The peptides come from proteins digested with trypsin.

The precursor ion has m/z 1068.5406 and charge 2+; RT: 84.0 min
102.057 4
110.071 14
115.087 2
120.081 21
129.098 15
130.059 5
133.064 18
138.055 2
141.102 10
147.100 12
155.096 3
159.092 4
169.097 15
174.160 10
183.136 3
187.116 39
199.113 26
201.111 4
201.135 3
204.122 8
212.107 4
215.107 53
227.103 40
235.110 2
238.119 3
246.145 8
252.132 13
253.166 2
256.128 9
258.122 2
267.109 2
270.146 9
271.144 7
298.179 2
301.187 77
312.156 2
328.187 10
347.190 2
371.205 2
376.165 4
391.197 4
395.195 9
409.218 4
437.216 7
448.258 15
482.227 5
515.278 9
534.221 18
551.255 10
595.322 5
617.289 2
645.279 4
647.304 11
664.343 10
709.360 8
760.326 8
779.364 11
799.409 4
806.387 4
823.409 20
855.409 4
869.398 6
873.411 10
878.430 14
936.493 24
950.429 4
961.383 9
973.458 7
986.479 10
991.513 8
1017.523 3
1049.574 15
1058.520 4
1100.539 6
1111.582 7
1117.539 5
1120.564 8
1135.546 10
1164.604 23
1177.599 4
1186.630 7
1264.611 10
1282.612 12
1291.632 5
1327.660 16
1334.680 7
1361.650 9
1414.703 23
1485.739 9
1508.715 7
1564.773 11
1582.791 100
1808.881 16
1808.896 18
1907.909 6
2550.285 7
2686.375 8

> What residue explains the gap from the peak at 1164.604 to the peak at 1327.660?
Between the peaks lies a gap of 163.056, matching tyrosine (Y), for which the residue mass is 163.063.

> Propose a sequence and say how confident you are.
#1 DVIPEPASYDILNNFFPGK [confident]

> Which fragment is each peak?
imm(E) 102.06
imm(F) 120.08
internal-PAS-H2O 238.12
internal-PAS 256.13
y3 301.19
b3 328.19
internal-NNF 376.17
internal-PEPA 395.20
y4 448.26
internal-PEPAS 482.23
internal-PASYD 534.22
y5 595.32
internal-PASYDI 647.30
y11 2+ 664.34
y6 709.36
y7-NH3 806.39
y7 823.41
y8 936.49
y9 1049.57
y10 1164.60
y11 1327.66
y12 1414.70
y13 1485.74
y14-H2O 1564.77
y14 1582.79
y16 1808.88

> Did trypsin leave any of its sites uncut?
The peptide contains none.

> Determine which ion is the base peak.
At m/z 1582.791 the ion is y14, which denotes the last 14 residues (PASYDILNNFFPGK), charge 1+.